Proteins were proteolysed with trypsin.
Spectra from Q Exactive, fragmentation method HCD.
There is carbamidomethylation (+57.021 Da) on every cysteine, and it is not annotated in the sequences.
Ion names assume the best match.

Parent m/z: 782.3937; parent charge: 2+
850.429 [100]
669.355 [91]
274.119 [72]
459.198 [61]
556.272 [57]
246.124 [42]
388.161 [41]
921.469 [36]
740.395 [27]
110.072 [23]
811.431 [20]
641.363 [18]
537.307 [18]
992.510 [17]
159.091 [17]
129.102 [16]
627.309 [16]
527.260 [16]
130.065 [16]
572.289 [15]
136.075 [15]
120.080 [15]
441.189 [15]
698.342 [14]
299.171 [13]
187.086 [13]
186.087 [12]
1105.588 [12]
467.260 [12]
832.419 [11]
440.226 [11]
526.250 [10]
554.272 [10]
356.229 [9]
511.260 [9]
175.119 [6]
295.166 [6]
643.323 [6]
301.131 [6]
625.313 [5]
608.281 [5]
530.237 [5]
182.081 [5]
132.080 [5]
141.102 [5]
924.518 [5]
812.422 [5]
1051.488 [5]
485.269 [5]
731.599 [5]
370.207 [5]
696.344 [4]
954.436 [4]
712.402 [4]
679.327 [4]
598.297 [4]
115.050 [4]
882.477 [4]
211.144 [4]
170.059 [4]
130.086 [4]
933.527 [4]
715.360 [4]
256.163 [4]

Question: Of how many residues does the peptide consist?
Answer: Length: 13 residues.

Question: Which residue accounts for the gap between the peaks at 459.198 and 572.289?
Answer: The gap is 113.091, which matches leucine or isoleucine (L/I), residue mass 113.084.

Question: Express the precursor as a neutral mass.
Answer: 1562.773 Da, the result of (m/z minus 1.00728) times 2.

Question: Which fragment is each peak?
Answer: y_1 +Y (182.081), y_2 +L (295.166), y_3 +K(gg) (537.307), y_6 +PSE (850.429), y_7 +A (921.469), y_8 +A (992.510), y_9 +L (1105.588), b_2 +SW (274.119), b_3 +N (388.161), b_4 +A (459.198), b_5 +L (572.289), b_6 +A (643.323), y_6-18 (832.419), b_4-18 (441.189), b_5-18 (554.272), b_6-18 (625.313), b_7-18 (696.344), a_2 (246.124), int. NA (186.087), int. NAL (299.171), int. WN (301.131), int. K(gg)L (356.229), int. NALA (370.207), int. EK(gg)L-18 (467.260), int. EK(gg)L (485.269), int. PSEK(gg) (556.272), int. PSEK(gg)L (669.355), immonium Y (136.075), immonium W (159.091)

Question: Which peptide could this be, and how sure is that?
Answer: SWNALAAPSEK(gg)LY
Certainty: 0.99

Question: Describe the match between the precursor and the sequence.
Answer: The calculated m/z equals 782.3937; accordingly, the error equals 0.0 ppm.